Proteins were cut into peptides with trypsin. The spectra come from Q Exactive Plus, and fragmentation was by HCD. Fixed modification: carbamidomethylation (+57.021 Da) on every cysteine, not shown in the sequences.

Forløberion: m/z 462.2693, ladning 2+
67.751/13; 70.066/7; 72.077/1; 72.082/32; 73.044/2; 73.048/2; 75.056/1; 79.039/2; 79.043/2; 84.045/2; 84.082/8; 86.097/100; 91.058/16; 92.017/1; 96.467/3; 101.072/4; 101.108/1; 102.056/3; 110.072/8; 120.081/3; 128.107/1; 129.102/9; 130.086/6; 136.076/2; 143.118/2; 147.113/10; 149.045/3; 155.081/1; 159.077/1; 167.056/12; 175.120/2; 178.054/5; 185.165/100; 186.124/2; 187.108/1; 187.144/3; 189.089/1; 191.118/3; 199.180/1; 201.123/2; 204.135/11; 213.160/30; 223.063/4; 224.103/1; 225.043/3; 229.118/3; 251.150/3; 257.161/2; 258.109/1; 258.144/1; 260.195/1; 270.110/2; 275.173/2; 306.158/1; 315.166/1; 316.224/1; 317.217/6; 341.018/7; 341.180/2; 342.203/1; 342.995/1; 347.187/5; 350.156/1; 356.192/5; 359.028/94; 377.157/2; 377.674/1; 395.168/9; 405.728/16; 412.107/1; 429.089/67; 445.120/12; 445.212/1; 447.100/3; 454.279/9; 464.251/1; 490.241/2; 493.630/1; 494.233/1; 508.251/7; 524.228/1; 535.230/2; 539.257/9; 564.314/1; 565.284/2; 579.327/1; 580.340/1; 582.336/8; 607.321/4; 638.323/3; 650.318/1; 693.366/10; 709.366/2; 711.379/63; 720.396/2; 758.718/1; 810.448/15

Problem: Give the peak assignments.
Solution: 147.113 = y1 | 204.135 = y2 | 317.217 = y3 | 454.279 = y4 | 582.336 = y5 | 711.379 = y6 | 356.192 = y6^2 | 810.448 = y7 | 405.728 = y7^2 | 213.160 = b2 | 342.203 = b3 | 607.321 = b5 | 129.102 = y1-18 | 130.086 = y1-17 | 186.124 = y2-18 | 187.108 = y2-17 | 693.366 = y6-18 | 347.187 = y6-18^2 | 185.165 = a2 | 579.327 = a5 | 201.123 = int. VE-28 | 229.118 = int. VE | 251.150 = int. HL | 258.109 = int. EQ | 377.157 = int. EQH-18 | 395.168 = int. EQH | 494.233 = int. VEQH | 508.251 = int. EQHL | 72.082 = imm(V) | 84.045 = imm(E-18) | 84.082 = imm(K-17) | 86.097 = imm(L/I) | 101.072 = imm(Q) | 101.108 = imm(K) | 102.056 = imm(E) | 110.072 = imm(H)

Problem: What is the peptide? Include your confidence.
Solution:
  LVEQHLGK 99%